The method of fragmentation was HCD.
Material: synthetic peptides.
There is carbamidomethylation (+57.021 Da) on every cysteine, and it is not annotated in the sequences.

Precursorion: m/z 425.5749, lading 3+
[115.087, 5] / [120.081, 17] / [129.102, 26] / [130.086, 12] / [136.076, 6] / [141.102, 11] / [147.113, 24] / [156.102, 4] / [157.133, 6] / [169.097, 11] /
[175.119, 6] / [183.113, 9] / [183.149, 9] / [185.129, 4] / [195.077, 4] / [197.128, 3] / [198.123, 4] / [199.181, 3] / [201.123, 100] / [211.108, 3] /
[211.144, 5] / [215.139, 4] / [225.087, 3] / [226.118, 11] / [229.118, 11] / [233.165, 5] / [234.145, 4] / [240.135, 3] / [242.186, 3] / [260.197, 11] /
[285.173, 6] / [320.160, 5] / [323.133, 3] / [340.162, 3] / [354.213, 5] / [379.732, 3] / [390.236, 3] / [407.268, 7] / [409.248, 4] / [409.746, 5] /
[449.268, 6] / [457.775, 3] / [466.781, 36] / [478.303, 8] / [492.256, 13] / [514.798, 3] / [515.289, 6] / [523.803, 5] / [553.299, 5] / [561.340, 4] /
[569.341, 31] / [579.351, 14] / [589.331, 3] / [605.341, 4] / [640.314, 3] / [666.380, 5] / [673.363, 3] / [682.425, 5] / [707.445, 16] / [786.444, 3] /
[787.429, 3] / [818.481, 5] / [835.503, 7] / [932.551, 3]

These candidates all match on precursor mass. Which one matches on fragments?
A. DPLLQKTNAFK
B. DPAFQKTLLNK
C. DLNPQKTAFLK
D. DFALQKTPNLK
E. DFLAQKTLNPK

C - DLNPQKTAFLK.

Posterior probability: 0.99
Ions assigned:
120.081	imm F
129.102	y1-18
130.086	y1-17
147.113	y1
198.123	internal PQ-28
201.123	a2
211.108	b2-18
226.118	internal PQ
229.118	b2
242.186	y2-18
260.197	y2
320.160	internal TAF
340.162	internal NPQ
354.213	internal PQK
390.236	y3-17
407.268	y3
409.248	y7-18^2
409.746	y7-17^2
457.775	y8-18^2
466.781	y8^2
478.303	y4
514.798	y9-18^2
515.289	y9-17^2
523.803	y9^2
561.340	y5-18
579.351	y5
673.363	internal PQKTAF
707.445	y6
818.481	y7-17
835.503	y7
932.551	y8